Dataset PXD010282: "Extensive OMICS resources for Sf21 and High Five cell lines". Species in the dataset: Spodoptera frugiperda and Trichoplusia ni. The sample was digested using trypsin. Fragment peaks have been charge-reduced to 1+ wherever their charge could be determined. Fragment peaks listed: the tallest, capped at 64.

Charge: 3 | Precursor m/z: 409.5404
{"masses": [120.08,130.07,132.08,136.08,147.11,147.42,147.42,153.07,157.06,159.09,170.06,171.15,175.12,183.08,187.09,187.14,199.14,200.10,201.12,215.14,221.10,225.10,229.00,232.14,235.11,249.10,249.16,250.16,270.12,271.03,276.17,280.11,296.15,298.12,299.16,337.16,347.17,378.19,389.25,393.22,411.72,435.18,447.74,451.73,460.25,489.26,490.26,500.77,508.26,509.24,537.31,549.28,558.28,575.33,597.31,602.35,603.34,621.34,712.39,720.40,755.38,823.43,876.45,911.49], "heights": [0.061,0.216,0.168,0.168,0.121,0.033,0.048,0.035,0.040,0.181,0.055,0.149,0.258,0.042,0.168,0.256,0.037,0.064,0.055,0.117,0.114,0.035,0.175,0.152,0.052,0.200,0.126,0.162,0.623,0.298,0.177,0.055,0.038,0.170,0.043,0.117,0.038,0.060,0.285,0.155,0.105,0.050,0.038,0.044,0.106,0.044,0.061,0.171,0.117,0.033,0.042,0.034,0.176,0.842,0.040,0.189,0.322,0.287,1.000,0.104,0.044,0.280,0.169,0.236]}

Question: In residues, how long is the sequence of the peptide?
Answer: Length: 9 residues.

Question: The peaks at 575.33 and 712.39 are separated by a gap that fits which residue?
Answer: The observed gap, 137.06, agrees with the residue mass of histidine (H), 137.06.

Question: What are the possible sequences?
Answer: EWAQHWITR
Match confidence: 0.99
Could also be: none close

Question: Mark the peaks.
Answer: 159.09: immonium W, 175.12: y1, 276.17: y2, 298.12: b2-H2O, 337.16: int AQH, 389.25: y3, 411.72: y6-H2O++, 447.74: y7-NH3++, 549.28: y8++, 575.33: y4, 712.39: y5, 823.43: y6-NH3, 911.49: y7

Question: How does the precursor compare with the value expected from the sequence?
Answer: We calculate m/z 409.5404, so the error is +0.1 ppm.

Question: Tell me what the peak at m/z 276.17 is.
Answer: m/z 276.17 represents y2, namely the last 2 residues (TR), charge 1+.

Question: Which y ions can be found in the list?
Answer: y1, y2, y3, y4, y5, y7 and y8.

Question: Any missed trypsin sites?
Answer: Zero missed sites.